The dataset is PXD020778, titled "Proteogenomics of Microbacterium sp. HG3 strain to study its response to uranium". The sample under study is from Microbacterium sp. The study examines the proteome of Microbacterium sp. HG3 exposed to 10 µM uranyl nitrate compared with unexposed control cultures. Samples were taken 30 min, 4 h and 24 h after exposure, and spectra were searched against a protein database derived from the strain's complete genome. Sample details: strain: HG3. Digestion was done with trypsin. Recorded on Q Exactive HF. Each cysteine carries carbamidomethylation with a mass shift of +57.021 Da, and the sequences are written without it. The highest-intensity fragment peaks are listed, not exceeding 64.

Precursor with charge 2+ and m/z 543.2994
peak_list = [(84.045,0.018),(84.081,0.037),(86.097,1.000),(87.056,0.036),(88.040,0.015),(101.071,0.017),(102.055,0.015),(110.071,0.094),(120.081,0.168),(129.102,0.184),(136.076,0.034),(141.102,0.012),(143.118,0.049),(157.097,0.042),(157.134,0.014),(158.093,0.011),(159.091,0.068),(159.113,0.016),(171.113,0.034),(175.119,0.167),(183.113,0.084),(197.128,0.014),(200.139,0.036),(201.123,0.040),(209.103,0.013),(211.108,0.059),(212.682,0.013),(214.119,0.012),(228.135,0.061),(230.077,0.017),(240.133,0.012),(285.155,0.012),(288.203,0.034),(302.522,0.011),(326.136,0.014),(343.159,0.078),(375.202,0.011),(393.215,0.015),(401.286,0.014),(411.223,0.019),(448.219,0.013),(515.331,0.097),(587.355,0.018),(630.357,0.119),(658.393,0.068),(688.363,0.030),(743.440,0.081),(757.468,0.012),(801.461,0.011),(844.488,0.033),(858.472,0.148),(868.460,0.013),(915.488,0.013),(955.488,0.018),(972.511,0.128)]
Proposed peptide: INDLDNLIR (0.99)
Molecular formula: C46H80N14O16; Calculated mass: 1084.5877 Da; Error: -3.2 ppm; Explained intensity: 63%; Backbone bonds with an ion: 8 of 8; Neutral mass: 1084.584 Da; Stretches of unproven order: none
Fragment matches: 175.119 [y1+]; 288.203 [y2+]; 401.286 [y3+]; 515.331 [y4+]; 630.357 [y5+]; 743.440 [y6+]; 858.472 [y7+]; 972.511 [y8+]; 228.135 [b2+]; 343.159 [b3+]; 158.093 [y1-NH3+]; 955.488 [y8-NH3+]; 211.108 [b2-NH3+]; 326.136 [b3-NH3+]; 200.139 [a2+]; 230.077 [internal ND]; 86.097 [imm(L/I)]; 87.056 [imm(N)]; 88.040 [imm(D)]